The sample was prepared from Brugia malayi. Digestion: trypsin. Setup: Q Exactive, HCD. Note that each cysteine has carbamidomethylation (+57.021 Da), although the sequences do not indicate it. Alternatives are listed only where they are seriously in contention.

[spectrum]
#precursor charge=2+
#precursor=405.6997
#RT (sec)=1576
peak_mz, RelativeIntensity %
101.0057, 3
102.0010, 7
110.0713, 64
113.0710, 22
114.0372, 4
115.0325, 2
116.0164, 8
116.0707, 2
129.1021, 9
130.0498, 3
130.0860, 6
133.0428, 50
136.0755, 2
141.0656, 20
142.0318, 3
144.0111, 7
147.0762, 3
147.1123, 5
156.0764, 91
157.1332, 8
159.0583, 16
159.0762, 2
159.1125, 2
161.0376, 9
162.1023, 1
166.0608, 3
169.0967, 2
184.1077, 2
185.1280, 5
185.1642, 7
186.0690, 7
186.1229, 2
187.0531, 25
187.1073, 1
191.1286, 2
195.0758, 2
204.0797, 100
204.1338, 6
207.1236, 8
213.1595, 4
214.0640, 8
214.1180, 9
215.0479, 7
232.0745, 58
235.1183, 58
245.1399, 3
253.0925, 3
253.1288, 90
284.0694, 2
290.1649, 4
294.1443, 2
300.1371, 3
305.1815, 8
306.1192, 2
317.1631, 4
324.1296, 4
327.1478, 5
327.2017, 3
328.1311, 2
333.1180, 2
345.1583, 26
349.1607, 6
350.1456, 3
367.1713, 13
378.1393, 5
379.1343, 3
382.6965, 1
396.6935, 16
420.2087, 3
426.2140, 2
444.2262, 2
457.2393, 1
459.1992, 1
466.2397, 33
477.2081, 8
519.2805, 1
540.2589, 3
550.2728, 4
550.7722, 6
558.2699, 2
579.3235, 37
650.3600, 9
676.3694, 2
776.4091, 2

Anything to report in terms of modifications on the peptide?
None to report.

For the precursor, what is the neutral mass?
That works out to 809.385 Da: (m/z − 1.00728) × 2.

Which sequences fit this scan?
CAIVNPH (confidence 99%)

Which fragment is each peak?
110.07 is H immonium, 133.04 is a1, 156.08 is y1, 157.13 is int AI-CO, 185.13 is int AI, 185.16 is int IV-CO, 186.12 is int VN-CO, 204.08 is a2, 213.16 is int IV, 214.06 is b2-H2O, 214.12 is int VN, 232.07 is b2, 235.12 is y2-H2O, 253.13 is y2, 290.16 is y5++, 317.16 is a3, 327.15 is b3-H2O, 327.20 is int IVN, 345.16 is b3, 349.16 is y3-H2O, 350.15 is y3-NH3, 367.17 is y3, 396.69 is precursor-H2O++, 426.21 is b4-H2O, 444.23 is b4, 466.24 is y4, 540.26 is b5-H2O, 558.27 is b5, 579.32 is y5, 650.36 is y6

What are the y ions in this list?
y1, y2, y3, y4, y5 and y6.

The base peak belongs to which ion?
The ion observed at m/z 204.0797 is a2. It represents the first 2 residues (CA), charge 1+, minus CO.

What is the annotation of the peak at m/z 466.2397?
m/z 466.2397 = y4; the last 4 residues (VNPH), charge 1+.